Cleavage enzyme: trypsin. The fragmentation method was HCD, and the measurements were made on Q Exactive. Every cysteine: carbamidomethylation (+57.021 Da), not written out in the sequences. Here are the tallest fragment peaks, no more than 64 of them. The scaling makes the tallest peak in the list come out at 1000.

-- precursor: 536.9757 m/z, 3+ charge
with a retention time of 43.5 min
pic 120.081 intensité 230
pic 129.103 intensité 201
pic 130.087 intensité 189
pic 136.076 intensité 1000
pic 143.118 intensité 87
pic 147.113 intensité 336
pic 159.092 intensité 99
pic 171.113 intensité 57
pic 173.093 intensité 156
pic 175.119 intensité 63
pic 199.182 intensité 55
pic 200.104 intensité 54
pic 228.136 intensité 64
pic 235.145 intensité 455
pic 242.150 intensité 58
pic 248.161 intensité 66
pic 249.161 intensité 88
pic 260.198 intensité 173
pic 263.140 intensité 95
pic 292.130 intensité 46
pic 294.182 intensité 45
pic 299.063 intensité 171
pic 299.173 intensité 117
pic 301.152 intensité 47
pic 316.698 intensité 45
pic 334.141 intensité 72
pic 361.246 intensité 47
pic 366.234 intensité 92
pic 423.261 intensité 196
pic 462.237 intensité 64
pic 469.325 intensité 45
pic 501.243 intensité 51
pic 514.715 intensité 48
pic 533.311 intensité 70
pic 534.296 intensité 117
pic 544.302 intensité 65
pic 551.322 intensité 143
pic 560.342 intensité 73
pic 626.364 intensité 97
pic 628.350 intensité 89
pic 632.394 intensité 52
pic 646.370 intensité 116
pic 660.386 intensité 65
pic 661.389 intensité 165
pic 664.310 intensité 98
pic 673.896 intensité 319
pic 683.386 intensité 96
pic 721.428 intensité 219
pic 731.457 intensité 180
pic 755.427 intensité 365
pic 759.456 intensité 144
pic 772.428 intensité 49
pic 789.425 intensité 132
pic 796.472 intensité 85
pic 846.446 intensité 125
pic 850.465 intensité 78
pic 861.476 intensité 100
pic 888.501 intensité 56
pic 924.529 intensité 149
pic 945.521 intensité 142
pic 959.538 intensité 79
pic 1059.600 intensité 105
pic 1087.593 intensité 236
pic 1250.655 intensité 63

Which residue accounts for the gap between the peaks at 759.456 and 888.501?
Observed 129.045, residue mass 129.043, matched to glutamate (E).

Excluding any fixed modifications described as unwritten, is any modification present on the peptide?
No, nothing to report.

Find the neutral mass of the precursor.
1607.905 Da; that is (m/z − 1.00728) times 3.

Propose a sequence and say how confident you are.
VYIRGGLEGIQYIK
Chance of being right: 99%
Alternative assignments: n/a

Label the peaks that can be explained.
* 147.11 = y1
* 260.20 = y2
* 423.26 = y3
* 551.32 = y4
* 721.43 = y6
* 850.47 = y7
* 673.90 = y12 2+
* 755.43 = y13 2+
* 263.14 = b2
* 646.37 = b6
* 759.46 = b7
* 888.50 = b8
* 945.52 = b9
* 129.10 = y1-H2O
* 130.09 = y1-NH3
* 533.31 = y4-H2O
* 534.30 = y4-NH3
* 235.15 = a2
* 731.46 = a7
* 143.12 = int. GL-CO
* 171.11 = int. GL
* 228.14 = int. GGL
* 242.15 = int. IQ
* 292.13 = int. QY
* 299.17 = int. GIQ
* 462.24 = int. GIQY
* 136.08 = immonium Y

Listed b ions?
b2, b6, b7, b8 and b9.

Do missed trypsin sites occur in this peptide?
Uncut after R4; total 1.